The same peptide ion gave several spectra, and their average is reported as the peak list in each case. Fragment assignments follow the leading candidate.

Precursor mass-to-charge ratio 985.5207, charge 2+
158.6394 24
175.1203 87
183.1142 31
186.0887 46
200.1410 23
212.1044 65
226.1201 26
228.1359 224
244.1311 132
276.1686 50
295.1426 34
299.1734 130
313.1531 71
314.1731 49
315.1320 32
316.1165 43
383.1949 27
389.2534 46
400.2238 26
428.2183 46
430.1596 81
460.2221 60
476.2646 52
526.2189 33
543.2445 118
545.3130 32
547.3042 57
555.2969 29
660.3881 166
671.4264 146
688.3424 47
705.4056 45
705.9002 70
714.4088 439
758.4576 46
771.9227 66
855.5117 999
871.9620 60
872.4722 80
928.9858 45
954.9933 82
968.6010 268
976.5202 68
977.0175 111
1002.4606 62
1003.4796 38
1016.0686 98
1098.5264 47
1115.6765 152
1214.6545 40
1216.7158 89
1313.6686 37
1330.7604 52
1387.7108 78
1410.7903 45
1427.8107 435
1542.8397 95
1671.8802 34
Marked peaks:
y8: 855.5117
y13^2+: 714.4088
y13: 1427.8107
y9: 968.6010
b2: 228.1359
y6: 671.4264
b3: 299.1734
b5: 543.2445
precursor-17^2+: 977.0175
y14: 1542.8397
y11: 1216.7158
y1: 175.1203
int(NAED): 430.1596
y16^2+ iso1: 872.4722
int(PNT): 313.1531
y13-17^2+: 705.9002
precursor-18^2+: 976.5202
y14^2+: 771.9227
int(PN): 212.1044
b9: 1002.4606
int(PNTF): 460.2221
y16^2+: 871.9620
y12: 1330.7604
y2: 276.1686
b10-17: 1098.5264
y7: 758.4576
b4: 428.2183
int(NA): 186.0887
y3: 389.2534
y13-18^2+: 705.4056
y13-17: 1410.7903
y17^2+: 928.9858
int(AED): 316.1165
b9 iso1: 1003.4796
y15: 1671.8802
int(PNT-18): 295.1426
b5-17: 526.2189
int(NAE): 315.1320
a4: 400.2238
a2: 200.1410
Proposed peptides:
1) INAEDPNTFLPSPGKITR (almost certain)
Modifications: none
Formula: C87H140N24O28
Calculated monoisotopic mass: 1969.0269 Da
Protein: Biotin carboxylase (accC, P24182)
Protein positions: 339-356
Taxon: Escherichia coli
Stretches of unproven order: T8-F9, P13-K15

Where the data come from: The sample derives from Escherichia coli. Fragmentation | HCD.